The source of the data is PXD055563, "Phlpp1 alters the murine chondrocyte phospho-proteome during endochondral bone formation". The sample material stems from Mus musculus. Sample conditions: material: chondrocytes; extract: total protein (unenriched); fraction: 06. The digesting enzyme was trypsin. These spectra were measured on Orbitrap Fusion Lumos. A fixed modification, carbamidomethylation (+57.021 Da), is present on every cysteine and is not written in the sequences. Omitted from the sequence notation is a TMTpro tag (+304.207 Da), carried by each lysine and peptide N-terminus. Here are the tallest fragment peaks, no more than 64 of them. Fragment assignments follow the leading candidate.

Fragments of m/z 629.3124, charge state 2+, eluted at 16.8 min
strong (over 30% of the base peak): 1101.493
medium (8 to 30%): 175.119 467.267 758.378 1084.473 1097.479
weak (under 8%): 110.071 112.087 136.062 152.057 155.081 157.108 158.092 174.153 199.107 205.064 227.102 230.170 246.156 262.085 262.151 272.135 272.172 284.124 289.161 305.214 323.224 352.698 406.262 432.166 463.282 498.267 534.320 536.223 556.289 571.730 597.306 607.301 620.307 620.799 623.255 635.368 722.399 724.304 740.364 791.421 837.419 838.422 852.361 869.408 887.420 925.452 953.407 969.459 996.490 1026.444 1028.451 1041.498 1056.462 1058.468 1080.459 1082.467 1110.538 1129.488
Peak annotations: 175.119 (y(1)+); 289.161 (y(2)+); 536.223 (y(4)+); 623.255 (y(5)+); 724.304 (y(6)+); 852.361 (y(8)+); 406.262 (b(1)+); 463.282 (b(2)+); 534.320 (b(3)+); 635.368 (b(4)+); 722.399 (b(5)+); 969.459 (b(7)+); 157.108 (y(1)-H2O+); 158.092 (y(1)-NH3+); 272.135 (y(2)-NH3+); 432.166 (y(3)-NH3+); 791.421 (b(6)-H2O+); 620.307 (precursor-H2O++); 620.799 (precursor-NH3++); 112.087 (immonium R-NH3); 305.214 (cleaved tag)
What it could be:
#1 TGATSSCNR - very strong
PTMs: only the fixed ones
Formula: C42[13C]7H85N15[15N]2O19S
Monoisotopic mass: 1256.6104 Da
Error: -0.1 ppm
Bond coverage: 7 of 8
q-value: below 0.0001
Protein: Histone-lysine N-methyltransferase 2D (Kmt2d, Q6PDK2)
Protein positions: 5149-5157
Organism: Mus musculus